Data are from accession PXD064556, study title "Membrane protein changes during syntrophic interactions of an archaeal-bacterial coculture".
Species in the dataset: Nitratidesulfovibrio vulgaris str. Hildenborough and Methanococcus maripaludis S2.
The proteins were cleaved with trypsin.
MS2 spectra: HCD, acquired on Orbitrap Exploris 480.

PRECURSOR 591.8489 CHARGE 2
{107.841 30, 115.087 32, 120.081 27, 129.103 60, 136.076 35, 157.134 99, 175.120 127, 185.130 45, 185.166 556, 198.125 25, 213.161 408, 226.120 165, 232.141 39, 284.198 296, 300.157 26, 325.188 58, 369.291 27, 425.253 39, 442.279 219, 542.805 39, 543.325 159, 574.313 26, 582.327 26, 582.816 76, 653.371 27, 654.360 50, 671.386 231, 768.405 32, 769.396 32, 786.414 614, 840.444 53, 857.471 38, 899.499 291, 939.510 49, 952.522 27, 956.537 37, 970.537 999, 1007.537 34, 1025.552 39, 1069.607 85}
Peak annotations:
m/z 175.12: y1 +R
m/z 232.14: y2 +G
m/z 442.28: y4 +PI
m/z 543.33: y5 +T
m/z 671.39: y6 +Q
m/z 786.41: y7 +D
m/z 899.50: y8 +I
m/z 970.54: y9 +A
m/z 1069.61: y10 +V
m/z 213.16: b2 +IV
m/z 284.20: b3 +A
m/z 425.25: y4-NH3
m/z 653.37: y6-H2O
m/z 654.36: y6-NH3
m/z 768.41: y7-H2O
m/z 952.52: y9-H2O
m/z 185.17: a2
m/z 157.13: internal AI-CO
m/z 185.13: internal AI
m/z 300.16: internal AID
Potential peptides:
1. IVAIDQTPIGR, 0.99
Modifications: none; Formula: C52H91N15O16; Mass error: +5.4 ppm; Intensity explained: 83%; Bonds covered: 9 of 10; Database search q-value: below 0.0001; From protein: UvrABC system protein A (uvrA, Q72AK5); Species: Nitratidesulfovibrio vulgaris; Observed mass: 1181.683 Da; Residues whose order the peaks leave open: P8-I9